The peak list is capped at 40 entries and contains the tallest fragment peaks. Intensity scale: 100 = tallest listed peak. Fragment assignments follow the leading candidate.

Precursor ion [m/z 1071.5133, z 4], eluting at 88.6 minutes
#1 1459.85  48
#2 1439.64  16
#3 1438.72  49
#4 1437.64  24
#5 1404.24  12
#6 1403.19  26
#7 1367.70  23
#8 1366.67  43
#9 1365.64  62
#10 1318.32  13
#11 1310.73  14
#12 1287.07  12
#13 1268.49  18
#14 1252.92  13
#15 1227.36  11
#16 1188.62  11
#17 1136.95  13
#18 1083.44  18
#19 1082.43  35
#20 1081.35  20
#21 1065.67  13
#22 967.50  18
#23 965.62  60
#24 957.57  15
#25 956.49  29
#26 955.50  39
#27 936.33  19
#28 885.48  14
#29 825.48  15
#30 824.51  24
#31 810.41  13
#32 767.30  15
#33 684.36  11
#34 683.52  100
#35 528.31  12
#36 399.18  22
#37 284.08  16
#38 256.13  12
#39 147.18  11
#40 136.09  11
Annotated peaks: y1 = 147.18 | y4 2+ = 256.13 | y7 = 767.30 | y9 = 967.50 | y10 = 1082.43 | y11 = 1268.49 | y12 = 1365.64 | y12 2+ = 683.52 | b8 = 824.51 | b9 = 955.50 | b22 2+ = 1188.62 | b24 2+ = 1310.73 | b26 2+ = 1403.19 | b27 2+ = 1459.85 | b14-NH3 = 1437.64 | imm. Y = 136.09 | b8 iso1 = 825.48 | b9 iso1 = 956.49 | y10 iso1 = 1083.44 | y12 iso1 = 1366.67
Candidate: KGVTPDIIMPTGN[Deamidated]EETETGEKFEDNALPWDSIDAATYVK 50%; alternatively KGVTPDIIMPTGNEETETGEKFEDN[Deamidated]ALPWDSIDAATYVK 15%; alternatively another sequence or form 35%
Neutral mass: 4282.024 Da

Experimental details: Protein digestion was performed with trypsin. Acquisition details: instrument Orbitrap Fusion, fragmentation HCD. Expect fragment mass errors of up to 0.5 m/z.